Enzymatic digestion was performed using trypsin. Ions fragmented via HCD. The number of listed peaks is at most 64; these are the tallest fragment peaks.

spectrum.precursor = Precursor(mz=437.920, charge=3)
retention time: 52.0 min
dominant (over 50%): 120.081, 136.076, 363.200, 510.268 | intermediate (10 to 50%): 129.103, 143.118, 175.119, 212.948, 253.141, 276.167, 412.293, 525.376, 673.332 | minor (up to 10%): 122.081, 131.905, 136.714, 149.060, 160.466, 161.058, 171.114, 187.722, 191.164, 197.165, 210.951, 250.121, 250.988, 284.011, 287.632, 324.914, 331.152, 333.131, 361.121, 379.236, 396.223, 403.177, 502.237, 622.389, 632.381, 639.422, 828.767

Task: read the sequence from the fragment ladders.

The precursor m/z of 437.920 at charge 3+ translates to a neutral mass of 1310.738 Da.

Take water plus a proton (19.018) as the start and read the y series from the C-terminus:
y1 175.119: +156.101 = R
y2 276.167: +101.048 = T
y3 363.200: +87.033 = S
y4 510.268: +147.068 = F
y5 673.332: +163.064 = Y
From the last y ion up to MH+: 638.41 = a stretch that the mass alone does not identify

b ladder as read from the N-terminus, with a proton (1.007) as the base:
b? 171.114: +170.107 = a gap that may be A + V, or G + L/I (this step gives no order)
b? 412.293: +241.179 = a gap that may be K + L/I (this step gives no order)
b? 525.376: +113.083 = L/I
b? 639.422: +114.046 = N

Result: <gap 170.107><gap 241.179>LNYFSTR, incomplete where a mass is shown. L = Leu or Ile.

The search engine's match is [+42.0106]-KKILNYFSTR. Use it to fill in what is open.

170.107 Da is [+42.0106]-K, whose residues add up to 170.106.
241.179 Da is KI, whose residues add up to 241.179.
The whole peptide comes to 1310.735 Da, against 1310.738 measured.

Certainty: secure, 98%
Peak assignments: imm. F 120.081, imm. Y 136.076, a1 143.118, b1 171.114, y1 175.119, y2 276.167, y3 363.200, b3 412.293, y4 510.268, b4 525.376, b5-NH3 622.389, b5 639.422, y5 673.332